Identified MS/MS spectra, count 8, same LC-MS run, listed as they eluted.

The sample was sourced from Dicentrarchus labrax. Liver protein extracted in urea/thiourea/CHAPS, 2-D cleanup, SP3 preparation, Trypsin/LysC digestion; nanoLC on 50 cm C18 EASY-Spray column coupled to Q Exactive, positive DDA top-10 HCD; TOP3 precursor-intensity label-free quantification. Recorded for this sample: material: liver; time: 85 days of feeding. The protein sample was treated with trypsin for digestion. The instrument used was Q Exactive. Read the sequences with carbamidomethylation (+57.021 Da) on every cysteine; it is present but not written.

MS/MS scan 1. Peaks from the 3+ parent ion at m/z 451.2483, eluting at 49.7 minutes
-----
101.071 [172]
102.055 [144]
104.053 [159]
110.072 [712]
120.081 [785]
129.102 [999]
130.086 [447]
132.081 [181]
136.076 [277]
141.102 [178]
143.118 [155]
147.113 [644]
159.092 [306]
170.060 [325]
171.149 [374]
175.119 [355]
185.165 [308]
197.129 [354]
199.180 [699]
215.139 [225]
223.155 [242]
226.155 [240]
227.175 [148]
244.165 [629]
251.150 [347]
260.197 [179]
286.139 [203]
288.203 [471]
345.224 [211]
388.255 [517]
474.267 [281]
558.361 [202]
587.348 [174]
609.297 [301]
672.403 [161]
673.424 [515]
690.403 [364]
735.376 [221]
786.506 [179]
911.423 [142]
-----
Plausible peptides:
#1 HLSVDGANGIGALK: near certain
Explained intensity: 35% | Organism: Dicentrarchus labrax
Annotation:
  110.072 imm H
  129.102 y1-H2O
  130.086 y1-NH3
  147.113 y1
  223.155 a2
  251.150 b2
  260.197 y2
  388.255 y4
  558.361 y6
  609.297 b6
  672.403 y7

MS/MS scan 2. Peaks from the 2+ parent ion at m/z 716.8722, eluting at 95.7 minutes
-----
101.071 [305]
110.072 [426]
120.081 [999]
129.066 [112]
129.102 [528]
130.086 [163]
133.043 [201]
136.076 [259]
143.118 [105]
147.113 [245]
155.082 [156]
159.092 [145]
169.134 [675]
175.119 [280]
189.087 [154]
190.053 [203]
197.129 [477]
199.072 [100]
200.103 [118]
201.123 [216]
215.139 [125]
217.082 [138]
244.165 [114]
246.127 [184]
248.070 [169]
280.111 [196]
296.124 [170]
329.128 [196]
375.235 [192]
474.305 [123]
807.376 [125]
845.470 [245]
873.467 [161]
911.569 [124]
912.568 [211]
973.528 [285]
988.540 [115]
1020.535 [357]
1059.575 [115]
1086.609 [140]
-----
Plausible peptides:
#1 VSCLQEELVSLR: very likely
Explained intensity: 21% | Organism: Dicentrarchus labrax
Annotation:
  101.071 imm Q
  133.043 imm C(cam)
  175.119 y1
  329.128 b3-H2O
  375.235 y3
  474.305 y4
  845.470 y7
  973.528 y8
  1086.609 y9

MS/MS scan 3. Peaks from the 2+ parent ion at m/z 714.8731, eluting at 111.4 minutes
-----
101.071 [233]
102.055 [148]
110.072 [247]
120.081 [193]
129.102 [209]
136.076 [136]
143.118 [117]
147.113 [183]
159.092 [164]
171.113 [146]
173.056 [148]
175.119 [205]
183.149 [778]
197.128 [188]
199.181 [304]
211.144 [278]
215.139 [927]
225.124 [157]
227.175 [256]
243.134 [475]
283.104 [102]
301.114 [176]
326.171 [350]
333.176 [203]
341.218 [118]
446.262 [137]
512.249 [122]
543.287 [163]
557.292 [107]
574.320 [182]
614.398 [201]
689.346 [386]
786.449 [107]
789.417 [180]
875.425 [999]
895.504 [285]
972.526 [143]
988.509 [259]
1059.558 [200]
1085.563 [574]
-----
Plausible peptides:
#1 ELTPIWDQLGEK: near certain
Explained intensity: 70% | Organism: Dicentrarchus labrax
Annotation:
  101.071 imm Q
  102.055 a1
  129.102 y1-H2O
  143.118 int(LG-CO)
  147.113 y1
  159.092 imm W
  171.113 int(LG)
  183.149 int(PI-CO)
  211.144 int(PI)
  215.139 a2
  225.124 b2-H2O
  243.134 b2
  326.171 b3-H2O
  333.176 y3
  446.262 y4
  512.249 int(PIWD)
  543.287 y9++
  557.292 y5-NH3
  574.320 y5
  689.346 y6
  875.425 y7
  988.509 y8
  1085.563 y9

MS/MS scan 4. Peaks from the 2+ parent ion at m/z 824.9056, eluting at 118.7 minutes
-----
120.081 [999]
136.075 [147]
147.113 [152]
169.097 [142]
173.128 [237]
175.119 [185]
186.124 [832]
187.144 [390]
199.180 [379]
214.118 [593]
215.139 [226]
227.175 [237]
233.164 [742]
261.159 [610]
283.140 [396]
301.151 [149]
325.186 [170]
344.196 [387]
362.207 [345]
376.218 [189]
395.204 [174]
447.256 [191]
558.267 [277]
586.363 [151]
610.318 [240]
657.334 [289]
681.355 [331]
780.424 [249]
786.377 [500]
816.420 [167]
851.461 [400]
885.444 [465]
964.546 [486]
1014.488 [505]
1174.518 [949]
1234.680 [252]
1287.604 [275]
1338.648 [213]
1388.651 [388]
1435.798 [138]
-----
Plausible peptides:
#1 FLTLCEVEVYGYR: near certain
Explained intensity: 56% | Organism: Dicentrarchus labrax
Annotation:
  120.081 imm F
  136.075 imm Y
  175.119 y1
  187.144 int(LT-CO)
  215.139 int(LT)
  233.164 a2
  261.159 b2
  344.196 b3-H2O
  362.207 b3
  395.204 y3
  558.267 y4
  657.334 y5
  786.377 y6
  885.444 y7
  1014.488 y8
  1174.518 y9
  1287.604 y10
  1388.651 y11
Another precursor seems to contribute: NVSLGNVLAVAYATQK (2+), giving y1 147.113, b2 214.118, b3 301.151, y3 376.218, y4 447.256, y5 610.318, y6 681.355, y7 780.424, y8 851.461, y9 964.546, y12 1234.680

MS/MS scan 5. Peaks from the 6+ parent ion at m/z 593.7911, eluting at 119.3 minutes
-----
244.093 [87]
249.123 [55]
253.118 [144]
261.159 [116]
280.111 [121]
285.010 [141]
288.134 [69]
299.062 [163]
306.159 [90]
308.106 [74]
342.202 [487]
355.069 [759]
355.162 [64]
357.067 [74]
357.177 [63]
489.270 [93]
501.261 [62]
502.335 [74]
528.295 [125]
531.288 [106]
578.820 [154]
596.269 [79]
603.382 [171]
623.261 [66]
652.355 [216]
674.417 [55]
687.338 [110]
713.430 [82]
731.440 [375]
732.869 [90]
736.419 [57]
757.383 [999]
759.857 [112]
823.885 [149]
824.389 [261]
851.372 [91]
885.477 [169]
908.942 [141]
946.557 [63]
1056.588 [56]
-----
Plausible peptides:
#1 KEGSSHNWQHVIDQIGMFCFTGLKPEQVER: very likely
Explained intensity: 41% | Organism: Dicentrarchus labrax
Annotation:
  355.162 int(PEQ)
  357.177 int(IDQ)
  528.295 y9++
  531.288 y4
  578.820 y10++
  596.269 b10++
  652.355 y11++
  757.383 y6
  759.857 b13++
  823.885 b14++
  824.389 b14++ M+1
  885.477 y7
  908.942 b16++

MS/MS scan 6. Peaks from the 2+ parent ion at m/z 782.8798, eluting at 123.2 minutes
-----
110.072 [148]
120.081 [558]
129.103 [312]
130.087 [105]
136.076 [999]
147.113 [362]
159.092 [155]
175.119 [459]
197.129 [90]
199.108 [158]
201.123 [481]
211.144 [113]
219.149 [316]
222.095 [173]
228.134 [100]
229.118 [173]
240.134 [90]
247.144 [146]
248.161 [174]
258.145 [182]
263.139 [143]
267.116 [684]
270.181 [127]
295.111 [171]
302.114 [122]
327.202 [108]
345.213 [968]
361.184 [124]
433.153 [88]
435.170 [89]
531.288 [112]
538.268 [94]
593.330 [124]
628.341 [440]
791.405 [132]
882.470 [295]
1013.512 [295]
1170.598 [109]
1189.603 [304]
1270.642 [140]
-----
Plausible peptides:
#1 MYTGVMGYFGIPTK: very likely
Explained intensity: 58% | Organism: Dicentrarchus labrax
Annotation:
  120.081 imm F
  129.103 y1-H2O
  130.087 y1-NH3
  136.076 imm Y
  147.113 y1
  199.108 int(PT)
  211.144 int(IP)
  240.134 int(TGV-H2O)
  248.161 y2
  258.145 int(TGV)
  267.116 a2
  295.111 b2
  327.202 y3-H2O
  345.213 y3
  435.170 b4-H2O
  882.470 y8
  1013.512 y9
  1270.642 y12

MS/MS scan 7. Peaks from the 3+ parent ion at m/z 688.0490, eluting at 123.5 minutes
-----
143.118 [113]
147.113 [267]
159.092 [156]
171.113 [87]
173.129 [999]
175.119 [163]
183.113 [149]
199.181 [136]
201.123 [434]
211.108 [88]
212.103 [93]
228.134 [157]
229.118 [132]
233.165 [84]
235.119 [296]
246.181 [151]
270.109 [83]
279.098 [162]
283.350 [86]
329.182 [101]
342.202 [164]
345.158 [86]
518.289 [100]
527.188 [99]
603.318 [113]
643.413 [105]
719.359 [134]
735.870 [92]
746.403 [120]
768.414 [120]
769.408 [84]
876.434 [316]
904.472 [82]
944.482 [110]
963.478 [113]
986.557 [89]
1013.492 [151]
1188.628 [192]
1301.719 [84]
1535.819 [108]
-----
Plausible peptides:
#1 TVQVVPHITDAIQEWVVK: very likely
Explained intensity: 50% | Organism: Dicentrarchus labrax
Annotation:
  147.113 y1
  159.092 imm W
  173.129 y3++
  183.113 b2-H2O
  201.123 b2
  228.134 int(VQ)
  235.119 int(PH)
  246.181 y2
  329.182 b3
  768.414 y13++
  1188.628 y10
  1301.719 y11
  1535.819 y13

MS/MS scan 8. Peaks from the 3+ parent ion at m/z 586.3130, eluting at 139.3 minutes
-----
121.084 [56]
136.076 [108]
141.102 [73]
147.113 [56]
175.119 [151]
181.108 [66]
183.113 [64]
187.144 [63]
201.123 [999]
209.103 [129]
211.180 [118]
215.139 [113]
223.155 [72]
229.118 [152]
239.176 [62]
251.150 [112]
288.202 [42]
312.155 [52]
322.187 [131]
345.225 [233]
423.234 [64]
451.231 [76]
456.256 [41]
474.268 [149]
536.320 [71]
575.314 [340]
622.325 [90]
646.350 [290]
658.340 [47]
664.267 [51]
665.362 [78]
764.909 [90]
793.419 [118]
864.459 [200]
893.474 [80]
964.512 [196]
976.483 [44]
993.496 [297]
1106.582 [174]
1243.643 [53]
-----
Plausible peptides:
#1 DLTLAHLEAFATEGLR: near certain
Explained intensity: 85% | Organism: Dicentrarchus labrax
Annotation:
  175.119 y1
  181.108 int(AH-CO)
  187.144 int(LT-CO)
  201.123 a2
  209.103 int(AH)
  215.139 int(LT)
  223.155 int(HL-CO)
  229.118 b2
  251.150 int(HL)
  288.202 y2
  312.155 b3-H2O
  322.187 int(LAH)
  345.225 y3
  423.234 int(TLAH)
  451.231 int(AHLE)
  456.256 y4-H2O
  474.268 y4
  575.314 y5
  622.325 y11++
  646.350 y6
  764.909 y14++
  793.419 y7
  864.459 y8
  893.474 b8
  964.512 b9
  993.496 y9
  1106.582 y10
  1243.643 y11